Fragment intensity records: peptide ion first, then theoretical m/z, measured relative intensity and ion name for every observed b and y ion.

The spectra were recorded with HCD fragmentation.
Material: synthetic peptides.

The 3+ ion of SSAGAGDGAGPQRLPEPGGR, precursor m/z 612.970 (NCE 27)
175.071/6 = b_2
175.119/2 = y_1
246.108/1 = b_3
303.130/4 = b_4
306.659/1 = y_6^2
374.167/3 = b_5
386.215/5 = y_4
431.188/1 = b_6
553.807/3 = y_10^2
556.758/1 = b_13^2
582.318/10 = y_11^2
612.310/27 = y_6
613.300/100 = b_14^2
617.836/3 = y_12^2
646.347/18 = y_13^2
674.274/1 = b_9
703.860/8 = y_14^2
732.371/42 = y_15^2
767.890/13 = y_16^2
796.400/34 = y_17^2
831.919/14 = y_18^2
875.435/1 = y_19^2

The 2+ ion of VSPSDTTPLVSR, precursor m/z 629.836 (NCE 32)
175.119/7 = y_1
187.108/9 = b_2
262.151/11 = y_2
361.219/4 = y_3
371.193/1 = b_4
474.303/3 = y_4
536.785/100 = y_10^2
571.356/88 = y_5
580.301/11 = y_11^2
587.267/1 = b_6
672.404/28 = y_6
773.452/39 = y_7
888.479/49 = y_8
898.452/2 = b_9
975.511/69 = y_9
1072.563/28 = y_10
1159.595/3 = y_11

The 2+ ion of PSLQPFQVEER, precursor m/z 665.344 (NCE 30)
175.119/9 = y_1
185.092/21 = b_2
298.176/19 = b_3
304.162/9 = y_2
426.235/28 = b_4
433.204/3 = y_3
452.730/4 = y_7^2
532.273/6 = y_4
660.331/6 = y_5
807.400/9 = y_6
904.452/100 = y_7
1032.511/23 = y_8
1145.595/13 = y_9
1232.627/9 = y_10

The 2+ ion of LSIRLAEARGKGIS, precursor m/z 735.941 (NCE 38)
106.050/8 = y_1
201.123/79 = b_2
404.250/10 = y_4
470.309/46 = b_4
505.809/47 = b_9^2
579.341/16 = y_11^2
598.367/28 = b_11^2
626.878/51 = b_12^2
635.883/26 = y_12^2
654.430/16 = b_6
683.420/42 = b_13^2
688.410/100 = y_7
783.472/93 = b_7
817.453/23 = y_8
854.509/16 = b_8
888.490/61 = y_9
1001.574/89 = y_10
1010.611/11 = b_9
1067.632/16 = b_10

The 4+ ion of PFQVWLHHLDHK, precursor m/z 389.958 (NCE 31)
147.113/18 = y_1
245.128/39 = b_2
284.172/39 = y_2
325.174/7 = y_5^2
373.187/100 = b_3
393.704/37 = y_6^2
399.199/12 = y_3
450.246/26 = y_7^2
472.255/24 = b_4
512.283/13 = y_4
543.286/13 = y_8^2
592.820/7 = y_9^2
649.342/44 = y_5
786.401/13 = y_6
899.485/5 = y_7

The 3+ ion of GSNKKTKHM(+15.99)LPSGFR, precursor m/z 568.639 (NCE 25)
175.119/5 = y_1
259.104/3 = b_3
372.722/4 = b_7^2
387.199/5 = b_4
412.210/5 = y_7^2
441.251/13 = b_8^2
480.740/31 = y_8^2
514.769/16 = b_9^2
563.294/100 = y_5
571.311/65 = b_10^2
595.311/12 = y_10^2
659.358/31 = y_11^2
676.378/12 = y_6
723.406/7 = y_12^2
744.436/13 = b_7
765.398/5 = b_14^2
780.427/5 = y_13^2
823.413/8 = y_7

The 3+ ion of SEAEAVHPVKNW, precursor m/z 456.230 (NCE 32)
205.097/29 = y_1
217.082/94 = b_2
288.119/6 = b_3
319.140/22 = y_2
322.182/16 = y_5^2
390.711/19 = y_6^2
440.245/7 = y_7^2
447.235/30 = y_3
475.764/10 = y_8^2
540.285/13 = y_9^2
546.303/9 = y_4
575.804/28 = y_10^2
640.325/8 = y_11^2
643.356/100 = y_5
780.415/26 = y_6
950.521/13 = y_8

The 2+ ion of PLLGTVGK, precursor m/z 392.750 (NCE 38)
147.113/48 = y_1
204.134/100 = y_2
211.144/65 = b_2
303.203/42 = y_3
404.250/15 = y_4
461.272/36 = y_5
574.356/37 = y_6
687.440/19 = y_7